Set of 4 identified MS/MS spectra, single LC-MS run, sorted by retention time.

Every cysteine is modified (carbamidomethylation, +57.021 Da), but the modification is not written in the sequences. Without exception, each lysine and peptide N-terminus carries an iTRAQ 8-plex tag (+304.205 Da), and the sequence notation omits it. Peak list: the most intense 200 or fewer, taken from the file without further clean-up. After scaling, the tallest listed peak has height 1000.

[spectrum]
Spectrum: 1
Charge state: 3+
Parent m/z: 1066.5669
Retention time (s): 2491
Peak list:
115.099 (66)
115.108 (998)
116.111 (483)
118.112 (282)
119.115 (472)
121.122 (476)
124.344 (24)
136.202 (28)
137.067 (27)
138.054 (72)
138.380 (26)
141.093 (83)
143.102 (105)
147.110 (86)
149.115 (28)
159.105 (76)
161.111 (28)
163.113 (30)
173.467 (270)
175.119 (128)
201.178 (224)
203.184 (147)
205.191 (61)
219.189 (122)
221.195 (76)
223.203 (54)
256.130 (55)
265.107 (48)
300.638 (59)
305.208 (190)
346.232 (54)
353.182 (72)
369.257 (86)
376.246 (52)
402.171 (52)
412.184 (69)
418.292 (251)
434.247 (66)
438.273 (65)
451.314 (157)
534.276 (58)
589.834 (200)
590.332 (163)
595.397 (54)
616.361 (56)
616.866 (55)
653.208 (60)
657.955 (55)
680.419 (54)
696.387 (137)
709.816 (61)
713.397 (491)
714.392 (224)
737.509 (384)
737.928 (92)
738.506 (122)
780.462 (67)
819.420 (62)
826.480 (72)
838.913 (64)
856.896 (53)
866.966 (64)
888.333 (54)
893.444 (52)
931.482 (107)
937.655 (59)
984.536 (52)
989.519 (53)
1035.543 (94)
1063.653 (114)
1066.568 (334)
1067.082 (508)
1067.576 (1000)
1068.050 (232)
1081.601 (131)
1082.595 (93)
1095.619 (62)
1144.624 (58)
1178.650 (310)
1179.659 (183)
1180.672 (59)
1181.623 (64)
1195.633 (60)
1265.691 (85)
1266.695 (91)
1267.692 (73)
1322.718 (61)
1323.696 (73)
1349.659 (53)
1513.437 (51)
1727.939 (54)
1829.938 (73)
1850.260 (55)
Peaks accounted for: [(175.119, "y1 +R"), (713.397, "y7"), (826.480, "y8 +L"), (984.536, "y10 +SA"), (1081.601, "y11 +P"), (1178.650, "y12 +P"), (589.834, "y12^2"), (1265.691, "y13 +S"), (737.509, "b1 +K"), (369.257, "b1^2"), (1063.653, "b5"), (680.419, "b8^2 +PAQ"), (737.928, "b9^2 +D"), (866.966, "b11^2 +EE"), (931.482, "b12^2 +E"), (1066.568, "prec^3"), (256.130, "int(PGT)"), (353.182, "int(ASPP)"), (412.184, "int(PAQD)"), (115.108, "tag reporter"), (116.111, "tag reporter"), (118.112, "tag reporter"), (119.115, "tag reporter"), (121.122, "tag reporter"), (590.332, "y12^2 13C"), (738.506, "b1 13C"), (1082.595, "y11 13C"), (1179.659, "y12 13C"), (1180.672, "y12 13C2"), (1266.695, "y13 13C"), (1267.692, "y13 13C2")]
Candidates, best first: {"KPGTAPAQDEEEASPPSALPPGLSSR": 0.99}
Modified residues: only the fixed ones; Share of listed intensity explained: 50%; Bonds covered: 13 of 25

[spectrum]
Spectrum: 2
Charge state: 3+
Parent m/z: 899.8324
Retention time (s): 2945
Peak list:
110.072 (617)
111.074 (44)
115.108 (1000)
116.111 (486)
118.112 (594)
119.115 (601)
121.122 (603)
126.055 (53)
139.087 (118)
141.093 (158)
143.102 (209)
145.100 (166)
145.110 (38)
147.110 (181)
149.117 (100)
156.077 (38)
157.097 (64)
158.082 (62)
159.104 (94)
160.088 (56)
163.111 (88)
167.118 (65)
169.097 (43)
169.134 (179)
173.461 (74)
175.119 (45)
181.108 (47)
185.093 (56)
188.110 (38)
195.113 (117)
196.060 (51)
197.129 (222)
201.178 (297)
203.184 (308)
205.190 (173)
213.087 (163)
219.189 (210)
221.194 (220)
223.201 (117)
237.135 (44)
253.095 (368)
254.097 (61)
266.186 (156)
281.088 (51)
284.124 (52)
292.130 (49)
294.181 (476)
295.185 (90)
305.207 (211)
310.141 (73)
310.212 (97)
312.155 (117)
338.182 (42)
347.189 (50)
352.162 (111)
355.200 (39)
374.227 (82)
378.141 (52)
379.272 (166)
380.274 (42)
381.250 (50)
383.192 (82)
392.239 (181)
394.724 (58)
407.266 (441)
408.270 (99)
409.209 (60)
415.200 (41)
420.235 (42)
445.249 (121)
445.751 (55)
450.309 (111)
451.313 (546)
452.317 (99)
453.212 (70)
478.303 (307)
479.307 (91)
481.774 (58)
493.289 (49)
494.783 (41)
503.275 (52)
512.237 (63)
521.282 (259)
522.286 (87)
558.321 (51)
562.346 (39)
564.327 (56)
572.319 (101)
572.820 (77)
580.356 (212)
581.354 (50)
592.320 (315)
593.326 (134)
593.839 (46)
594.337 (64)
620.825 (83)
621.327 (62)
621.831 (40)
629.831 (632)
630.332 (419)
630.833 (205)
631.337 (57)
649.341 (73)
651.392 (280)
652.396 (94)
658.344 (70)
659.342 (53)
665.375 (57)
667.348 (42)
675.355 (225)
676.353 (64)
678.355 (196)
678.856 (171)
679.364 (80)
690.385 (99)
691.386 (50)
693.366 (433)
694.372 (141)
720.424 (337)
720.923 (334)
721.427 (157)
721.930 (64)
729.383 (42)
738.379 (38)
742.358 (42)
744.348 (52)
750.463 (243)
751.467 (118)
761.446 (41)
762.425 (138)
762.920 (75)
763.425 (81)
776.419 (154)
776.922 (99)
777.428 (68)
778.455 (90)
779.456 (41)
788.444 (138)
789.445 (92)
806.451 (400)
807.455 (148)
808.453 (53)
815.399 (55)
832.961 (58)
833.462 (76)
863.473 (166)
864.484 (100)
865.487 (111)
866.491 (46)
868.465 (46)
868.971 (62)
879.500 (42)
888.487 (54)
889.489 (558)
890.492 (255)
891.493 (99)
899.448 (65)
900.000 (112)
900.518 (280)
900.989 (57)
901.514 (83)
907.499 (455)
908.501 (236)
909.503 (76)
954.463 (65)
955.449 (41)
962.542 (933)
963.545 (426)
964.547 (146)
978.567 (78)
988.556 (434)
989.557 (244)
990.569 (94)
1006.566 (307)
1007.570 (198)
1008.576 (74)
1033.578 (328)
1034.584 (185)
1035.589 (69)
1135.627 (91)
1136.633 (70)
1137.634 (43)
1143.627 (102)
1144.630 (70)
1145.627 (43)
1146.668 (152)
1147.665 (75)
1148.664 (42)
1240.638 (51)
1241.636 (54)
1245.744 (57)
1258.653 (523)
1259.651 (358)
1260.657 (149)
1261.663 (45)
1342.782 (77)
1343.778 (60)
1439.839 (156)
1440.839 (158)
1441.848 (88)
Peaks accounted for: [(451.313, "y1 +K"), (580.356, "y2 +E"), (651.392, "y3 +A"), (750.463, "y4 +V"), (865.487, "y5 +D"), (962.542, "y6 +P"), (481.774, "y6^2"), (1033.578, "y7 +A"), (1146.668, "y8 +I"), (1245.744, "y9 +V"), (1342.782, "y10 +P"), (1439.839, "y11 +P"), (720.424, "y11^2"), (392.239, "b1 +S"), (521.282, "b2 +E"), (592.320, "b3 +A"), (693.366, "b4 +T"), (806.451, "b5 +L"), (907.499, "b6 +T"), (1006.566, "b7 +V"), (1143.627, "b8 +H"), (572.319, "b8^2"), (1258.653, "b9 +D"), (629.831, "b9^2"), (678.355, "b10^2 +P"), (776.419, "b12^2 +PV"), (832.961, "b13^2 +I"), (868.465, "b14^2 +A"), (562.346, "y2-H2O"), (503.275, "b2-H2O"), (675.355, "b4-H2O"), (788.444, "b5-H2O"), (889.489, "b6-H2O"), (988.556, "b7-H2O"), (1240.638, "b9-H2O"), (620.825, "b9-H2O^2"), (493.289, "a2"), (564.327, "a3"), (665.375, "a4"), (778.455, "a5"), (879.500, "a6"), (978.567, "a7"), (167.118, "int(PP-CO)"), (169.097, "int(AP)"), (169.134, "int(PV-CO)"), (185.093, "int(DP-CO)"), (195.113, "int(PP)"), (197.129, "int(PV)"), (213.087, "int(DP)"), (237.135, "int(VH)"), (284.124, "int(APD)"), (294.181, "int(PPV)"), (310.141, "int(DPP)"), (310.212, "int(PVI)"), (312.155, "int(PDV)"), (338.182, "int(TVH)"), (352.162, "int(VHD)"), (381.250, "int(PVIA)"), (383.192, "int(APDV)"), (407.266, "int(PPVI)"), (409.209, "int(DPPV)"), (478.303, "int(PPVIA)"), (593.326, "int(PVIAPD)"), (110.072, "imm(H)"), (115.108, "tag reporter"), (116.111, "tag reporter"), (118.112, "tag reporter"), (119.115, "tag reporter"), (121.122, "tag reporter"), (111.074, "imm(H) 13C"), (295.185, "int(PPV) 13C"), (408.270, "int(PPVI) 13C"), (452.317, "y1 13C"), (479.307, "int(PPVIA) 13C"), (522.286, "b2 13C"), (572.820, "b8^2 13C"), (581.354, "y2 13C"), (621.327, "b9-H2O^2 13C"), (621.831, "b9-H2O^2 13C2"), (630.332, "b9^2 13C"), (630.833, "b9^2 13C2"), (631.337, "b9^2 13C3"), (652.396, "y3 13C"), (676.353, "b4-H2O 13C"), (678.856, "b10^2 13C"), (679.364, "b10^2 13C2"), (694.372, "b4 13C"), (720.923, "y11^2 13C"), (721.427, "y11^2 13C2"), (721.930, "y11^2 13C3"), (751.467, "y4 13C"), (776.922, "b12^2 13C"), (777.428, "b12^2 13C2"), (779.456, "a5 13C"), (789.445, "b5-H2O 13C"), (807.455, "b5 13C"), (808.453, "b5 13C2"), (833.462, "b13^2 13C"), (866.491, "y5 13C"), (868.971, "b14^2 13C"), (890.492, "b6-H2O 13C"), (891.493, "b6-H2O 13C2"), (908.501, "b6 13C"), (909.503, "b6 13C2"), (963.545, "y6 13C"), (964.547, "y6 13C2"), (989.557, "b7-H2O 13C"), (990.569, "b7-H2O 13C2"), (1007.570, "b7 13C"), (1008.576, "b7 13C2"), (1034.584, "y7 13C"), (1035.589, "y7 13C2"), (1144.630, "b8 13C"), (1145.627, "b8 13C2"), (1147.665, "y8 13C"), (1148.664, "y8 13C2"), (1241.636, "b9-H2O 13C"), (1259.651, "b9 13C"), (1260.657, "b9 13C2"), (1261.663, "b9 13C3"), (1343.778, "y10 13C"), (1440.839, "y11 13C"), (1441.848, "y11 13C2")]
Candidates, best first: {"SEATLTVHDPPVIAPDVAEK": 0.99}
Modified residues: only the fixed ones; Share of listed intensity explained: 76%; Bonds covered: 19 of 19

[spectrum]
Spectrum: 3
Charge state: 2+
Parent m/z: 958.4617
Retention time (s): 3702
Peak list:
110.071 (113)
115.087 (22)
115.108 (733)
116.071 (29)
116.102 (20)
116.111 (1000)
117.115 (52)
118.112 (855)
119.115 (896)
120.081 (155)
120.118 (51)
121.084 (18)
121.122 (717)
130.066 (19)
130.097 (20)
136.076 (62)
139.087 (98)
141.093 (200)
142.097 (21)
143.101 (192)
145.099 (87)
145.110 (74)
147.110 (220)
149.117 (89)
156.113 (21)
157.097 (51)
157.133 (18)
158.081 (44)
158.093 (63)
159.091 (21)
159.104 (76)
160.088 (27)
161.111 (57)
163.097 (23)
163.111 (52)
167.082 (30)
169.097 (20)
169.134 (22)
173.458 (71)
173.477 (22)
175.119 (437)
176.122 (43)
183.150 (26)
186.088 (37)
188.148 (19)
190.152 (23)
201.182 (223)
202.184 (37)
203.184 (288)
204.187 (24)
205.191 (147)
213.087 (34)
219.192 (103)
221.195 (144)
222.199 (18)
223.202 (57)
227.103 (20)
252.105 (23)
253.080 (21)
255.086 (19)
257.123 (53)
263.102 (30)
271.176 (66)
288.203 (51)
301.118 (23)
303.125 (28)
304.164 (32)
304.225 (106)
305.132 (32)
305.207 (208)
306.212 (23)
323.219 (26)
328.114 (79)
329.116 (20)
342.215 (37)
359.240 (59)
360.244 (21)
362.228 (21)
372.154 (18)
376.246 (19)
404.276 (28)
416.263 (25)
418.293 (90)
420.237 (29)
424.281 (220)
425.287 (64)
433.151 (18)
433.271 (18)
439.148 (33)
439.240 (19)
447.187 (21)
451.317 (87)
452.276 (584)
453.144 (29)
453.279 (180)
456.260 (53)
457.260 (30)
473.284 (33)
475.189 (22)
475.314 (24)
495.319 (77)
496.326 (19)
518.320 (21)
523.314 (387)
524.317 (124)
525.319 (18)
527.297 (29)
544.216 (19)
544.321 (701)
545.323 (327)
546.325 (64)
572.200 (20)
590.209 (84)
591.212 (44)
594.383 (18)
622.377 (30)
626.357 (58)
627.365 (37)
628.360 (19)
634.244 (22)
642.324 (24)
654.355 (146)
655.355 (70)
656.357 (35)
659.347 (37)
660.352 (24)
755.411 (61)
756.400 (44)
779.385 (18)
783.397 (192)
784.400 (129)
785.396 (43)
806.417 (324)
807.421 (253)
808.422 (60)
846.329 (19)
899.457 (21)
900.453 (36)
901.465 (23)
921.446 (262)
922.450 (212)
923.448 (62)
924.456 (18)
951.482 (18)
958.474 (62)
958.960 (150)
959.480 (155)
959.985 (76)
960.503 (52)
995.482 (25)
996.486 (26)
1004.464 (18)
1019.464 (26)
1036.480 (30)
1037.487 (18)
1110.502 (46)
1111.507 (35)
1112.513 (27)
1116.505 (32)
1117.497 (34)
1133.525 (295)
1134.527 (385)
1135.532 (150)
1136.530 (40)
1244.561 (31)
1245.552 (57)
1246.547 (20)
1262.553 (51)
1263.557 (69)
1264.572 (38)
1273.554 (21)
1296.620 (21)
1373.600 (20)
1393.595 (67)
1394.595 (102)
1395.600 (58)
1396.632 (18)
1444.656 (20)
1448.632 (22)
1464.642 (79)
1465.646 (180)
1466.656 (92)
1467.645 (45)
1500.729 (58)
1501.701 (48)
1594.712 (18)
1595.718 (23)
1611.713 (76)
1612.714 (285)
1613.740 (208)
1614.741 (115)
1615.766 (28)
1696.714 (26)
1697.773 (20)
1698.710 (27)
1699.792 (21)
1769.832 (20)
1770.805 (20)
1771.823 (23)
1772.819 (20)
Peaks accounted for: [(175.119, "y1 +R"), (288.203, "y2 +L"), (359.240, "y3 +A"), (473.284, "y4 +N"), (544.321, "y5 +A"), (659.347, "y6 +D"), (806.417, "y7 +F"), (921.446, "y8 +D"), (1036.480, "y9 +D"), (1133.525, "y10 +P"), (1262.553, "y11 +E"), (1393.595, "y12 +M"), (1464.642, "y13 +A"), (452.276, "b1 +F"), (523.314, "b2 +A"), (654.355, "b3 +M"), (783.397, "b4 +E"), (995.482, "b6 +PD"), (1110.502, "b7 +D"), (158.093, "y1-NH3"), (271.176, "y2-NH3"), (342.215, "y3-NH3"), (456.260, "y4-NH3"), (527.297, "y5-NH3"), (642.324, "y6-NH3"), (1116.505, "y10-NH3"), (1244.561, "y11-H2O"), (1245.552, "y11-NH3"), (495.319, "a2"), (626.357, "a3"), (755.411, "a4"), (186.088, "int(AN)"), (213.087, "int(PD)"), (227.103, "int(EP)"), (257.123, "int(ANA)"), (263.102, "int(DF)"), (328.114, "int(PDD)"), (372.154, "int(DANA)"), (590.209, "int(PDDFD)"), (115.108, "tag reporter"), (116.102, "tag reporter"), (116.111, "tag reporter"), (117.115, "tag reporter"), (118.112, "tag reporter"), (119.115, "tag reporter"), (120.118, "tag reporter"), (121.122, "tag reporter"), (176.122, "y1 13C"), (329.116, "int(PDD) 13C"), (360.244, "y3 13C"), (453.279, "b1 13C"), (457.260, "y4-NH3 13C"), (496.326, "a2 13C"), (524.317, "b2 13C"), (525.319, "b2 13C2"), (545.323, "y5 13C"), (546.325, "y5 13C2"), (591.212, "int(PDDFD) 13C"), (627.365, "a3 13C"), (655.355, "b3 13C"), (656.357, "b3 13C2"), (660.352, "y6 13C"), (784.400, "b4 13C"), (785.396, "b4 13C2"), (807.421, "y7 13C"), (808.422, "y7 13C2"), (922.450, "y8 13C"), (923.448, "y8 13C2"), (924.456, "y8 13C3"), (996.486, "b6 13C"), (1037.487, "y9 13C"), (1111.507, "b7 13C"), (1112.513, "b7 13C2"), (1134.527, "y10 13C"), (1135.532, "y10 13C2"), (1136.530, "y10 13C3"), (1246.547, "y11-NH3 13C"), (1263.557, "y11 13C"), (1394.595, "y12 13C"), (1395.600, "y12 13C2")]
Candidates, best first: {"FAMEPDDFDANALR": 0.99}
Modified residues: only the fixed ones; Share of listed intensity explained: 64%; Bonds covered: 13 of 13

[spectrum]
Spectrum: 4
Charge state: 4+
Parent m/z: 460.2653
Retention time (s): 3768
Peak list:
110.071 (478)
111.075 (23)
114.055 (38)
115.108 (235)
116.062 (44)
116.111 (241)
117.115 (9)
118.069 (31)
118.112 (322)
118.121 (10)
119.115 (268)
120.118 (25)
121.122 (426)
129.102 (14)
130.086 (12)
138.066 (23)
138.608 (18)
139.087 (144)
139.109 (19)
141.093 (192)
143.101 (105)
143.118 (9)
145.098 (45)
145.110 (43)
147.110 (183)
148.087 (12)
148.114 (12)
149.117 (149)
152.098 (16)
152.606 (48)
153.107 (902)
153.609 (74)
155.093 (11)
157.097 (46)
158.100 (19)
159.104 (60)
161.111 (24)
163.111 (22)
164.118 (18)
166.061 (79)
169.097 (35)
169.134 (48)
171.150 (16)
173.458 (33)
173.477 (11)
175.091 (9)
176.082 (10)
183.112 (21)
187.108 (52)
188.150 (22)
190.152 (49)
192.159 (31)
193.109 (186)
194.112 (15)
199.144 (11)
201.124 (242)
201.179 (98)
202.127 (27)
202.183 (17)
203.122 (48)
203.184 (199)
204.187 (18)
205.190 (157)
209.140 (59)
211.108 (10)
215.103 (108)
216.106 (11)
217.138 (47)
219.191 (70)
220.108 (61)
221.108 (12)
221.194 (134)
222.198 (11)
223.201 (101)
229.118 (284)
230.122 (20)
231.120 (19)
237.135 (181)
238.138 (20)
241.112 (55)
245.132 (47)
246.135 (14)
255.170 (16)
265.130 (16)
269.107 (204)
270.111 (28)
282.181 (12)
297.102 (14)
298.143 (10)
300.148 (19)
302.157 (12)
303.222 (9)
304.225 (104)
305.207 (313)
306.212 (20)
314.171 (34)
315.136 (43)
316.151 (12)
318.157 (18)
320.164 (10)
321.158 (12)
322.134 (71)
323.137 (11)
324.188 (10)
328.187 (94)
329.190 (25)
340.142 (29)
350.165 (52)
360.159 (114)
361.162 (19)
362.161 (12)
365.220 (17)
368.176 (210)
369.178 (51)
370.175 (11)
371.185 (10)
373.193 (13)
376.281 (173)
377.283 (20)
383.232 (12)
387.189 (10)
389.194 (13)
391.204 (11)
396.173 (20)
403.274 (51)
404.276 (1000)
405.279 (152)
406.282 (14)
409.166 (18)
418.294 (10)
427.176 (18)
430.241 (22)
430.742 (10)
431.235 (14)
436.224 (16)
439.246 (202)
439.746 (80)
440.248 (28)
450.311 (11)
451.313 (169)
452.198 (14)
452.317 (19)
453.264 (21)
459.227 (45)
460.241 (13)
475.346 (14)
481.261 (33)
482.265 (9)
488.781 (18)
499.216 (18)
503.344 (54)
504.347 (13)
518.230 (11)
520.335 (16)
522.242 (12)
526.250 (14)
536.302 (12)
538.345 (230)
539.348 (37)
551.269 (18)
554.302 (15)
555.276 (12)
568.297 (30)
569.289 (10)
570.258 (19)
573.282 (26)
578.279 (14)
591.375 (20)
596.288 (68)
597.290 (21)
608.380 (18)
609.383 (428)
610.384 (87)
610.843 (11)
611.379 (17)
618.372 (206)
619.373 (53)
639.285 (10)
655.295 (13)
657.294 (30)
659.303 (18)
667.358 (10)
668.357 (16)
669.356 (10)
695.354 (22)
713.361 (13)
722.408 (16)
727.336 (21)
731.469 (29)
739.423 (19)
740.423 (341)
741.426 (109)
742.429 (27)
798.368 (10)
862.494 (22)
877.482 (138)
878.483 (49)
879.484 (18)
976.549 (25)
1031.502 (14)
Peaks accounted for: [(451.313, "y1 +K"), (538.345, "y2 +S"), (609.383, "y3 +A"), (740.423, "y4 +M"), (877.482, "y5 +H"), (439.246, "y5^2"), (976.549, "y6 +V"), (488.781, "y6^2"), (554.302, "y7^2 +M"), (610.843, "y8^2 +L"), (668.357, "y9^2 +D"), (404.276, "b1 +V"), (503.344, "b2 +V"), (618.372, "b3 +D"), (731.469, "b4 +L"), (862.494, "b5 +M"), (520.335, "y2-H2O"), (591.375, "y3-H2O"), (722.408, "y4-H2O"), (430.241, "y5-H2O^2"), (376.281, "a1"), (475.346, "a2"), (328.187, "int(VDL)"), (340.142, "int(HMA)"), (360.159, "int(DLM)"), (459.227, "int(VDLM)"), (110.071, "imm(H)"), (115.108, "tag reporter"), (116.111, "tag reporter"), (117.115, "tag reporter"), (118.112, "tag reporter"), (118.121, "tag reporter"), (119.115, "tag reporter"), (120.118, "tag reporter"), (121.122, "tag reporter"), (111.075, "imm(H) 13C"), (329.190, "int(VDL) 13C"), (361.162, "int(DLM) 13C"), (377.283, "a1 13C"), (405.279, "b1 13C"), (406.282, "b1 13C2"), (430.742, "y5-H2O^2 13C"), (439.746, "y5^2 13C"), (440.248, "y5^2 13C2"), (452.317, "y1 13C"), (504.347, "b2 13C"), (539.348, "y2 13C"), (610.384, "y3 13C"), (619.373, "b3 13C"), (741.426, "y4 13C"), (742.429, "y4 13C2"), (878.483, "y5 13C"), (879.484, "y5 13C2")]
Candidates, best first: {"VVDLMVHMASK": 0.99}
Modified residues: only the fixed ones; Share of listed intensity explained: 46%; Bonds covered: 10 of 10

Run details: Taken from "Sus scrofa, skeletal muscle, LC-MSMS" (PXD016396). Material from Sus scrofa domesticus was analysed. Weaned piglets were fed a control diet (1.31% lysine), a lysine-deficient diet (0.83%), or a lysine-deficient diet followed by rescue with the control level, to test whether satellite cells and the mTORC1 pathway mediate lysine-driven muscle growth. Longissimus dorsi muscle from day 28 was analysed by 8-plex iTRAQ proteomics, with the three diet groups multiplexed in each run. Recorded for this sample: run type: fraction series; strain: Duroc x Landrace x Large White crossbred; material: longissimus dorsi skeletal muscle; multiplexed diets: control (1.31% lysine), lysine deficiency (0.83% lysine), lysine rescue, pooled reference; fraction: 10. Protein cleavage by trypsin. Acquisition: HCD on Orbitrap Fusion.